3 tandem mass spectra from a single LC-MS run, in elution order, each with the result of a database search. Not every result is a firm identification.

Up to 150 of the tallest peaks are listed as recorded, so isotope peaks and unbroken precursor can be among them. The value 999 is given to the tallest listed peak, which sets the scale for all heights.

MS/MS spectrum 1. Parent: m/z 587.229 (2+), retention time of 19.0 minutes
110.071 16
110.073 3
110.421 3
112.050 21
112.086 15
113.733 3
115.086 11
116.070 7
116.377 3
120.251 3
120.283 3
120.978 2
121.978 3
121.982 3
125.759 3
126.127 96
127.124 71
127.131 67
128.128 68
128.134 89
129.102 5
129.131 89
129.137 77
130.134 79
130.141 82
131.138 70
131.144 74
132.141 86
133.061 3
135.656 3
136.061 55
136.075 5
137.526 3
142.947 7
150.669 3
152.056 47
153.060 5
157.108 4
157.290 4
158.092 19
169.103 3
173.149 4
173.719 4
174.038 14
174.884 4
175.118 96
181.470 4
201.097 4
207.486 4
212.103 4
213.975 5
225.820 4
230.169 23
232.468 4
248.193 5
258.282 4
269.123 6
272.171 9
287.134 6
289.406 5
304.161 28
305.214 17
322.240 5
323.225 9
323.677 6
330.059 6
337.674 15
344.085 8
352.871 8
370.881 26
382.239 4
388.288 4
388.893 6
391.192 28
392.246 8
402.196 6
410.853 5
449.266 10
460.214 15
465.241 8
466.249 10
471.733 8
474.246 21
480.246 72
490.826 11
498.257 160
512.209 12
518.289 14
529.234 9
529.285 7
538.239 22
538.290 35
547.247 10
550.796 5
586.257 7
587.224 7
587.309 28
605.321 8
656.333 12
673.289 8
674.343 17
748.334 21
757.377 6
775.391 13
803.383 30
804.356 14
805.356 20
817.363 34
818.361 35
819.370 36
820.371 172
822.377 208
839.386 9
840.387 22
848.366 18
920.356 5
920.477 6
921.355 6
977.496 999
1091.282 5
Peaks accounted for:
| m/z | ion |
|---|---|
| 112.086 | imm(R-NH3) |
| 126.127 | reporter |
| 127.124 | reporter |
| 127.131 | reporter |
| 128.128 | reporter |
| 128.134 | reporter |
| 129.131 | reporter |
| 129.137 | reporter |
| 130.134 | reporter |
| 130.141 | reporter |
| 131.138 | reporter |
| 131.144 | reporter |
| 132.141 | reporter |
| 157.108 | y1-H2O |
| 158.092 | y1-NH3 |
| 175.118 | y1 |
| 287.134 | y2-NH3 |
| 304.161 | y2 |
| 305.214 | cleaved tag |
| 391.192 | y3 |
| 392.246 | b1 |
| 449.266 | b2 |
| 460.214 | y4-H3PO4 |
| 518.289 | b3-H3PO4 |
| 538.239 | parent-H3PO4 2+ |
Peptide candidates:
* (+304.21)-SGS(+79.97)S(+79.97)SER, probability 80%
* (+304.21)-S(+79.97)GSS(+79.97)SER, probability 5%
The site of the modification is ambiguous.
Source protein: Serine/arginine repetitive matrix protein 2 (Srrm2, Q8BTI8)

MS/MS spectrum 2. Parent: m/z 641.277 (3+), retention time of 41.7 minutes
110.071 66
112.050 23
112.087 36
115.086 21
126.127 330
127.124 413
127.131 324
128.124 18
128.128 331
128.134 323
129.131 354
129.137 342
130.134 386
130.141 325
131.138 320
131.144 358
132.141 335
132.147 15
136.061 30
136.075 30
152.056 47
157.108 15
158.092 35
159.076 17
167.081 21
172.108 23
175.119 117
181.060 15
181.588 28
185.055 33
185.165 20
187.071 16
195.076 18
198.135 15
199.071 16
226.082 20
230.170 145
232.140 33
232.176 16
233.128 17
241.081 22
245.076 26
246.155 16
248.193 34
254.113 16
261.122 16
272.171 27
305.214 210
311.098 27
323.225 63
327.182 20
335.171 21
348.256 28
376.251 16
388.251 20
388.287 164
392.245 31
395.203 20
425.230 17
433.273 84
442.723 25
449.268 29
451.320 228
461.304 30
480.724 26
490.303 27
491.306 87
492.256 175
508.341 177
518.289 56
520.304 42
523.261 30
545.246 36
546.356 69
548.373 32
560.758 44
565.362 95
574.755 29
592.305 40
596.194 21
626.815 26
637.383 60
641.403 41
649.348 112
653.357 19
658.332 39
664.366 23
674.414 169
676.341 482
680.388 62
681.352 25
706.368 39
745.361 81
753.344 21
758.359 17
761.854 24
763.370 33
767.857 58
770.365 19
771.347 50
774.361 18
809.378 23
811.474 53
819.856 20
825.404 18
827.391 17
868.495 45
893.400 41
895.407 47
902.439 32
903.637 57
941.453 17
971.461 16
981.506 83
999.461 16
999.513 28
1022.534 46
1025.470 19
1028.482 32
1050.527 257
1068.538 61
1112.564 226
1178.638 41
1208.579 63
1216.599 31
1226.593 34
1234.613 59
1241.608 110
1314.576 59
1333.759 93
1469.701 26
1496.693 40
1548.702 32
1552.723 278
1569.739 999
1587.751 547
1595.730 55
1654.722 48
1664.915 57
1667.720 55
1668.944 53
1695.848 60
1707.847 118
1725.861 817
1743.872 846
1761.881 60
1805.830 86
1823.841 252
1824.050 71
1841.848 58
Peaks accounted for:
| m/z | ion |
|---|---|
| 112.087 | imm(R-NH3) |
| 126.127 | reporter |
| 127.124 | reporter |
| 127.131 | reporter |
| 128.124 | reporter |
| 128.128 | reporter |
| 128.134 | reporter |
| 129.131 | reporter |
| 129.137 | reporter |
| 130.134 | reporter |
| 130.141 | reporter |
| 131.138 | reporter |
| 131.144 | reporter |
| 132.141 | reporter |
| 132.147 | reporter |
| 136.075 | imm(Y) |
| 157.108 | y1-H2O |
| 158.092 | y1-NH3 |
| 175.119 | y1 |
| 232.140 | y2 |
| 305.214 | cleaved tag |
| 392.245 | b1 |
| 395.203 | y3 |
| 449.268 | b2 |
| 492.256 | y4 |
| 518.289 | b3-H3PO4 |
| 523.261 | y10-H3PO4 2+ |
| 574.755 | b8-H3PO4 2+ |
| 658.332 | y6-H2O |
| 676.341 | y6 |
| 681.352 | b4-H3PO4 |
| 745.361 | y7-H3PO4 |
| 825.404 | b6-H3PO4 |
| 981.506 | b7-H3PO4 |
| 1208.579 | y11-H3PO4 |
Peptide candidates:
* (+304.21)-SGS(+79.97)YSGRS(+79.97)PSPYGR, probability 80%
* (+304.21)-SGS(+79.97)YS(+79.97)GRSPSPYGR, probability 5%
The site of the modification is ambiguous.
Source protein: Cyclin-dependent kinase 12 (Cdk12, Q14AX6)

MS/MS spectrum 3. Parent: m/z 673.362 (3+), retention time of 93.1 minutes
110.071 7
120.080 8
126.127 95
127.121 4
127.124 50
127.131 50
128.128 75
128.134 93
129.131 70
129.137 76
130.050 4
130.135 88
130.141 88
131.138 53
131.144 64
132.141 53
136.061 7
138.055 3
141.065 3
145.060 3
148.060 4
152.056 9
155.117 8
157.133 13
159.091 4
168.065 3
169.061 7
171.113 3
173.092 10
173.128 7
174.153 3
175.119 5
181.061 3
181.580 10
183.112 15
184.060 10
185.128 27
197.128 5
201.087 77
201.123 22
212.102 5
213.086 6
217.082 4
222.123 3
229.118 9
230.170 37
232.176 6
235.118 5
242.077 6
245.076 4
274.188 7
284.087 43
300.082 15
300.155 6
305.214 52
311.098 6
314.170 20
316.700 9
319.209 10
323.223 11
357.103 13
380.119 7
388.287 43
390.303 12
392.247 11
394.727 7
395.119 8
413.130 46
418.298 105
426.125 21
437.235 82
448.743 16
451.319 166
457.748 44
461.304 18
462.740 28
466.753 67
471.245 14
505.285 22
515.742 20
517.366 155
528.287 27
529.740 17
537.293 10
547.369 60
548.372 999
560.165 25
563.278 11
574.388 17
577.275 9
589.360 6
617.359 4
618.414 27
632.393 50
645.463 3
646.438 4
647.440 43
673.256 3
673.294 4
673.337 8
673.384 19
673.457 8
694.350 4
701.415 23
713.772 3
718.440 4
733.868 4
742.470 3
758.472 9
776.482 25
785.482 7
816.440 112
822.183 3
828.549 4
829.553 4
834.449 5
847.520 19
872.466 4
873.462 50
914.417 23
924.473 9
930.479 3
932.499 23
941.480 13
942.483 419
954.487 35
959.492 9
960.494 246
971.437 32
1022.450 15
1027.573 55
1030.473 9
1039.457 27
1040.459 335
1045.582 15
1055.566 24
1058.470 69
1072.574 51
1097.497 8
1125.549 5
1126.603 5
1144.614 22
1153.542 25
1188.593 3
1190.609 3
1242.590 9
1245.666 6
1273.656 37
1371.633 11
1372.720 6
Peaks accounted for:
| m/z | ion |
|---|---|
| 126.127 | reporter |
| 127.121 | reporter |
| 127.124 | reporter |
| 127.131 | reporter |
| 128.128 | reporter |
| 128.134 | reporter |
| 129.131 | reporter |
| 129.137 | reporter |
| 130.135 | reporter |
| 130.141 | reporter |
| 131.138 | reporter |
| 131.144 | reporter |
| 132.141 | reporter |
| 145.060 | int(GS) |
| 157.133 | int(LA-CO) |
| 173.092 | int(AE-CO) |
| 173.128 | int(SL-CO) |
| 183.112 | int(SL-H2O) |
| 185.128 | int(LA) |
| 197.128 | int(VP) |
| 201.087 | int(AE) |
| 201.123 | int(SL) |
| 229.118 | int(EV) |
| 300.155 | int(AEV) |
| 305.214 | cleaved tag |
| 314.170 | int(LAE) |
| 390.303 | a1 |
| 418.298 | b1 |
| 451.319 | y1 |
| 517.366 | b2 |
| 548.372 | y2 |
| 632.393 | b3 |
| 647.440 | y3 |
| 701.415 | b4-H3PO4 |
| 758.472 | y4-H2O |
| 776.482 | y4 |
| 816.440 | b5-H3PO4 |
| 847.520 | y5 |
| 873.462 | b6-H3PO4 |
| 914.417 | b5 |
| 960.494 | b7-H3PO4 |
| 971.437 | b6 |
| 1030.473 | a7 |
| 1040.459 | b7-H2O |
| 1058.470 | b7 |
| 1144.614 | b9-H3PO4 |
| 1153.542 | b8-H2O |
| 1242.590 | b9 |
| 1273.656 | b10-H3PO4 |
| 1371.633 | b10 |
| 1372.720 | b11-H3PO4 |
Peptide candidates:
* (+304.21)-LVDS(+79.97)DGSLAEVPK(+304.21), probability 99%
Matched intensity: 68% | Source protein: Metalloreductase STEAP3 (Steap3, Q8CI59)

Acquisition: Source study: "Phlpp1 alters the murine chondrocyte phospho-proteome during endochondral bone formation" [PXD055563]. Species: Mus musculus. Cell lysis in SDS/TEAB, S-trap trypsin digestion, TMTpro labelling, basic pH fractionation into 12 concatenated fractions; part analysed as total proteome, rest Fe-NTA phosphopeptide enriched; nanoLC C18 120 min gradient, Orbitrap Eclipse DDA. Experimental condition: material: chondrocytes; extract: phosphopeptide enriched (Fe-NTA); fraction: 08. enzyme=trypsin.